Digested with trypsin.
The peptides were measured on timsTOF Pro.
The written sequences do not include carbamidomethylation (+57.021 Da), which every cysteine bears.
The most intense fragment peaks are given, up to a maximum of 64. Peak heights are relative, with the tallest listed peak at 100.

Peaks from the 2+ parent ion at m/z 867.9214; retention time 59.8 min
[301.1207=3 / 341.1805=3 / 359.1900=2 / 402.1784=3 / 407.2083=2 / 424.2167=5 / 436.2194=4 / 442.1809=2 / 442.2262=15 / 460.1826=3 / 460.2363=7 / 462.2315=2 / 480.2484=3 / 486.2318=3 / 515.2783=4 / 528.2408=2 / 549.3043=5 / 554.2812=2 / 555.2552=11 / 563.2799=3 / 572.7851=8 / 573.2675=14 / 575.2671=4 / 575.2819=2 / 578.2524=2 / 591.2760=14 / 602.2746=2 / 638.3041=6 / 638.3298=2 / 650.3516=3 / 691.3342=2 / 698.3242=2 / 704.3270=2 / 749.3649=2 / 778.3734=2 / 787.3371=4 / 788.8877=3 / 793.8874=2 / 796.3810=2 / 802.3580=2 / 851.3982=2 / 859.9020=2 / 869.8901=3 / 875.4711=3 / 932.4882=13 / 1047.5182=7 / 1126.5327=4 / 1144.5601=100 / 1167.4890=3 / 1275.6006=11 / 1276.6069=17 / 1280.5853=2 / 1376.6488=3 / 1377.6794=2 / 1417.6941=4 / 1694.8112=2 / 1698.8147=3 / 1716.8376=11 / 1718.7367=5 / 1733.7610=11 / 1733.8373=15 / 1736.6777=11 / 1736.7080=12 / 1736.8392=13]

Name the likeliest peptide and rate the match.
SALSTMPDGPQTLSAMK (0.99)

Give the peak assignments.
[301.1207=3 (?) / 341.1805=3 (b4-H2O+) / 359.1900=2 (b4+) / 402.1784=3 (?) / 407.2083=2 (?) / 424.2167=5 (?) / 436.2194=4 (y4+) / 442.1809=2 (?) / 442.2262=15 (b5-H2O+) / 460.1826=3 (?) / 460.2363=7 (b5+) / 462.2315=2 (?) / 480.2484=3 (?) / 486.2318=3 (?) / 515.2783=4 (?) / 528.2408=2 (?) / 549.3043=5 (y5+) / 554.2812=2 (?) / 555.2552=11 (?) / 563.2799=3 (a6+) / 572.7851=8 (y11++) / 573.2675=14 (b6-H2O+) / 575.2671=4 (?) / 575.2819=2 (?) / 578.2524=2 (?) / 591.2760=14 (b6+) / 602.2746=2 (?) / 638.3041=6 (y12++) / 638.3298=2 (?) / 650.3516=3 (y6+) / 691.3342=2 (?) / 698.3242=2 (?) / 704.3270=2 (?) / 749.3649=2 (?) / 778.3734=2 (?) / 787.3371=4 (?) / 788.8877=3 (y15++) / 793.8874=2 (?) / 796.3810=2 (?) / 802.3580=2 (?) / 851.3982=2 (?) / 859.9020=2 (?) / 869.8901=3 (?) / 875.4711=3 (y8+) / 932.4882=13 (y9+) / 1047.5182=7 (y10+) / 1126.5327=4 (?) / 1144.5601=100 (y11+) / 1167.4890=3 (?) / 1275.6006=11 (y12+) / 1276.6069=17 (y12+ isotope) / 1280.5853=2 (?) / 1376.6488=3 (y13+) / 1377.6794=2 (?) / 1417.6941=4 (?) / 1694.8112=2 (?) / 1698.8147=3 (?) / 1716.8376=11 (?) / 1718.7367=5 (?) / 1733.7610=11 (?) / 1733.8373=15 (?) / 1736.6777=11 (?) / 1736.7080=12 (?) / 1736.8392=13 (?)]